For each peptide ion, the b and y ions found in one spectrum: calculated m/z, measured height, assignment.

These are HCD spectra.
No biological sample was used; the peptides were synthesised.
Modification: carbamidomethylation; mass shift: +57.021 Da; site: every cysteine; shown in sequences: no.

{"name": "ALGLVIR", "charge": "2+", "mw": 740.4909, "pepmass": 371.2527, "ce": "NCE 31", "mz": [175.119,185.128,242.150,250.681,288.203,335.734,355.234,387.271,454.302,500.355,557.377,670.461], "intensity": [0.11,0.21,0.07,0.01,0.04,0.01,0.01,0.15,0.01,0.06,1.00,0.03], "annotation": ["y1","b2","b3","y4++","y2","y6++","b4","y3","b5","y4","y5","y6"]}

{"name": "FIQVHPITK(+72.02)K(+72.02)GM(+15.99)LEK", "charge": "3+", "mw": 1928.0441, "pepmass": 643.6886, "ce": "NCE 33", "mz": [147.113,261.160,276.155,389.218,389.239,488.287,536.275,593.296,625.346,652.860,721.390,722.398,770.913,770.924,793.412,827.455,834.953,891.495,993.529,1094.576,1207.660,1304.713,1441.772], "intensity": [1.00,0.04,0.02,0.01,0.02,0.01,0.01,0.03,0.01,0.03,0.04,0.02,0.01,0.01,0.03,0.03,0.03,0.02,0.01,0.03,0.01,0.10,0.01], "annotation": ["y1","b2","y2","b3","y3","b4","y4","y5","b5","y10++","y11++","b6","b12++","y12++","y6","b13++","y13++","y14++","y7","y8","y9","y10","y11"]}

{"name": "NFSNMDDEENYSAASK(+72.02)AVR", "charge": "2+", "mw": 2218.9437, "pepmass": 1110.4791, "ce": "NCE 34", "mz": [175.119,262.119,274.187,345.224,349.151,545.341,594.234,632.373,703.410,774.447,861.479,1024.542,1138.585,1267.628,1396.670,1511.697,1626.724,1757.765], "intensity": [0.35,0.41,0.08,0.35,0.18,0.10,0.13,0.41,0.43,0.39,1.00,0.51,0.56,0.48,0.26,0.29,0.29,0.21], "annotation": ["y1","b2","y2","y3","b3","y4","b5","y5","y6","y7","y8","y9","y10","y11","y12","y13","y14","y15"]}

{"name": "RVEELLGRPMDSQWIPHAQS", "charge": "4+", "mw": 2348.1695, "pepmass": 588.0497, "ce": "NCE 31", "mz": [106.050,234.108,256.177,270.132,326.674,385.219,399.229,419.714,442.204,477.280,514.262,527.259,539.257,566.619,591.327,604.314,627.346,648.840,652.341,692.356,698.819,756.385,797.452,805.381,838.421,849.425,918.465,954.493], "intensity": [0.09,0.04,0.01,0.06,0.04,0.02,0.02,0.03,0.09,0.07,0.22,0.03,1.00,0.04,0.08,0.03,0.24,0.47,0.20,0.34,0.01,0.64,0.03,0.08,0.18,0.41,0.01,0.02], "annotation": ["y1","y2","b2","y5++","y6++","b3","b7++","y7++","y4","b8++","b4","y9++","y5","b14+++","b10++","b15+++","b5","b11++","y6","b12++","y12++","b13++","b7","y14++","y7","b14++","y16++","b16++"]}

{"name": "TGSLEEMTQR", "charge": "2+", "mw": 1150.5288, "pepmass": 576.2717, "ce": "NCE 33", "mz": [159.076,175.119,246.108,303.178,359.193,397.179,404.225,453.721,488.235,535.266,664.308,793.351,906.435,993.467,1050.488], "intensity": [0.26,0.18,0.31,0.06,0.02,0.01,0.18,0.01,0.05,0.31,0.67,1.00,0.34,0.28,0.13], "annotation": ["b2","y1","b3","y2","b4","y6++","y3","y7++","b5","y4","y5","y6","y7","y8","y9"]}

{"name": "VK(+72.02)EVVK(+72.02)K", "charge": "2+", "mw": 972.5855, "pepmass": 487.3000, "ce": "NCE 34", "mz": [147.113,300.192,347.229,429.234,437.766,446.297,528.303,545.366,627.371,674.408,827.487,874.524], "intensity": [0.19,0.56,0.84,0.40,0.27,0.46,0.25,0.38,0.03,1.00,0.01,0.57], "annotation": ["y1","b2","y2","b3","y6++","y3","b4","y4","b5","y5","b6","y6"]}

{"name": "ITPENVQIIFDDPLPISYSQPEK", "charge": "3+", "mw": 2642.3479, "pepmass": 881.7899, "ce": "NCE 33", "mz": [147.113,187.108,215.139,276.155,373.208,524.769,581.311,588.299,654.346,751.362,782.404,838.394,895.488,951.478,1048.531,1258.668], "intensity": [0.30,0.06,0.21,0.07,0.44,0.17,0.13,0.08,0.06,0.07,0.12,0.51,0.12,0.18,1.00,0.32], "annotation": ["y1","y3++","b2","y2","y3","y9++","y10++","y5","b6","y6","b7","y7","b8","y8","y9","y11"]}

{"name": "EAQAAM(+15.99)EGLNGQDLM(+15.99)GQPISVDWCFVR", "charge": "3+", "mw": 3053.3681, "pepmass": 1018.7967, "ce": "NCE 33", "mz": [175.119,274.187,329.146,400.183,471.220,703.848,767.366,917.403,919.932,1068.493,1331.553], "intensity": [0.80,0.05,0.16,0.07,0.08,0.10,0.06,0.07,1.00,0.11,0.07], "annotation": ["y1","y2","b3","b4","b5","y11++","y5","b9","y15++","y8","b13"]}

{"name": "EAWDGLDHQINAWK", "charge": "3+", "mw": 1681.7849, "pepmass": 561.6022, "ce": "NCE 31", "mz": [147.113,201.087,333.192,380.211,404.229,448.741,502.193,506.254,518.272,562.796,591.307,631.356,648.820,741.860,759.415,896.474,1011.501,1124.585,1181.606,1279.570], "intensity": [0.70,0.10,0.37,0.03,0.12,0.21,0.02,0.17,0.26,0.14,0.94,0.13,1.00,0.23,0.17,0.14,0.06,0.01,0.09,0.02], "annotation": ["y1","b2","y2","y6++","y3","y7++","b4","y8++","y4","y9++","y10++","y5","y11++","y12++","y6","y7","y8","y9","y10","b11"]}

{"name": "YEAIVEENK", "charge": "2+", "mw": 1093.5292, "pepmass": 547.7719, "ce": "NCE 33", "mz": [147.113,261.156,293.113,309.658,364.150,390.198,477.234,519.241,618.309,731.393,802.430,931.473], "intensity": [0.07,0.36,0.99,0.01,0.47,0.17,0.03,0.35,0.66,0.29,1.00,0.25], "annotation": ["y1","y2","b2","y5++","b3","y3","b4","y4","y5","y6","y7","y8"]}